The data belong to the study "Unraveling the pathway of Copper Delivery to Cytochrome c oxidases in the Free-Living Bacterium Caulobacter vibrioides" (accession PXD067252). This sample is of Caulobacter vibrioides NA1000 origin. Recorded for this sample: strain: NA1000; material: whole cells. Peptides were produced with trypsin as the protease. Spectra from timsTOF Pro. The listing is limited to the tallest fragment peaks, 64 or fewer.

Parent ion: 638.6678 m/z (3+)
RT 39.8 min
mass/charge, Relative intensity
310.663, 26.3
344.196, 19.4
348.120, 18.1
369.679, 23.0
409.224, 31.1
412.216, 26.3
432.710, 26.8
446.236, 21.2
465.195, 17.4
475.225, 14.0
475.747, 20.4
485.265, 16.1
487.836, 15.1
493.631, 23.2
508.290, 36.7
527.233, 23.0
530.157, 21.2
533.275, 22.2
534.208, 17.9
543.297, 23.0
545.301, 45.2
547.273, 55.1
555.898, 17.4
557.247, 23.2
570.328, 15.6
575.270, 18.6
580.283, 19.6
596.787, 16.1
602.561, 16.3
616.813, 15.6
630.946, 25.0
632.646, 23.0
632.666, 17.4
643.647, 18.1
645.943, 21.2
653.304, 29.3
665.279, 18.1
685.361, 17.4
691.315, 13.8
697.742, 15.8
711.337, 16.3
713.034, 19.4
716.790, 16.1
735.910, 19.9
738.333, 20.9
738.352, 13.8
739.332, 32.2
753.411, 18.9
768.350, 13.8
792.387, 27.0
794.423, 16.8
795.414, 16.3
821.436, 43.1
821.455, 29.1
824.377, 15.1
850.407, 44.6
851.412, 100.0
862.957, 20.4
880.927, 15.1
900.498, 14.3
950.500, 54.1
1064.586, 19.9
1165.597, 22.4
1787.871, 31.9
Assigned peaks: y3 at 409.224, y4 at 508.290, y7 at 821.455, y8 at 950.500, y8++ at 475.747, b6 at 738.333, b7 at 851.412, b9++ at 547.273, prec-H2O+++ at 632.666
Candidate: MRHSPELIEALEVAYR 90%
Modified residues: none
Elemental formula: C84H136N24O25S
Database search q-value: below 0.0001
Species: Caulobacter vibrioides
Precursor neutral mass: 1912.982 Da
Stretches of unproven order: M1-E6, A10-E12, A14-R16